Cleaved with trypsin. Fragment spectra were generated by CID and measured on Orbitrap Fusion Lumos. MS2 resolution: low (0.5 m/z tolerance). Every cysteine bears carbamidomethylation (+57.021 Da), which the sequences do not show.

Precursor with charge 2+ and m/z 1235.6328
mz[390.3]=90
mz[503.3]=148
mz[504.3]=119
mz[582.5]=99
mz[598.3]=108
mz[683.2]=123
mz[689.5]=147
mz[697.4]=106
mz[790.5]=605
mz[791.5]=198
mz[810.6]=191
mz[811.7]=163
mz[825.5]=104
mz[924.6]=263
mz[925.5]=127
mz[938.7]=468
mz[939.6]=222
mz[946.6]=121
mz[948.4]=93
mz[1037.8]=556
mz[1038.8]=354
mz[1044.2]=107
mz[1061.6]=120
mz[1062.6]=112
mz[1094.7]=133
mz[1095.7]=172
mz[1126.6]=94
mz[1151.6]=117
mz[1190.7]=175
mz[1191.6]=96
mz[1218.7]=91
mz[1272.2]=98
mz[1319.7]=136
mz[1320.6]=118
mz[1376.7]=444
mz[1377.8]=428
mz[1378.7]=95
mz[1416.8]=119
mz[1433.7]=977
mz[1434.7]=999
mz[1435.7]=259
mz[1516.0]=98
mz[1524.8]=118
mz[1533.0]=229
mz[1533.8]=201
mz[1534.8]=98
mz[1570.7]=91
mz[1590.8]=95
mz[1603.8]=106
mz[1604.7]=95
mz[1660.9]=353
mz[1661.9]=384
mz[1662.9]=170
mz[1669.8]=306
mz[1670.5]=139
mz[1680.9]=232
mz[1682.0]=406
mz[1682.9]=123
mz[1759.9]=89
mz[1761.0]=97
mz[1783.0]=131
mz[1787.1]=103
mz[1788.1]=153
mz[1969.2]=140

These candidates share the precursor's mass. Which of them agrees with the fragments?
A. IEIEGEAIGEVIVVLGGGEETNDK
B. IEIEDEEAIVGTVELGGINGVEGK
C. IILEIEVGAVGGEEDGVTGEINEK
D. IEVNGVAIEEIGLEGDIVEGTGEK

IILEIEVGAVGGEEDGVTGEINEK (C).

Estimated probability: 0.99
Fragment annotation:
mz,ion
390.3,y_3
503.3,y_4
582.5,b_5
689.5,y_6
790.5,y_7
791.5,y_7 iso1
810.6,b_7
938.7,b_9
939.6,b_9 iso1
946.6,y_9
1037.8,b_10
1038.8,b_10 iso1
1061.6,y_10
1094.7,b_11
1190.7,y_11
1191.6,y_11 iso1
1319.7,y_12
1320.6,y_12 iso1
1376.7,y_13
1377.8,y_13 iso1
1416.8,y_14-NH3
1433.7,y_14
1434.7,y_14 iso1
1524.8,b_15
1533.0,y_15
1533.8,y_15 iso1
1603.8,y_16
1604.7,y_16 iso1
1660.9,y_17
1661.9,y_17 iso1
1680.9,b_17
1759.9,y_18
1761.0,y_18 iso1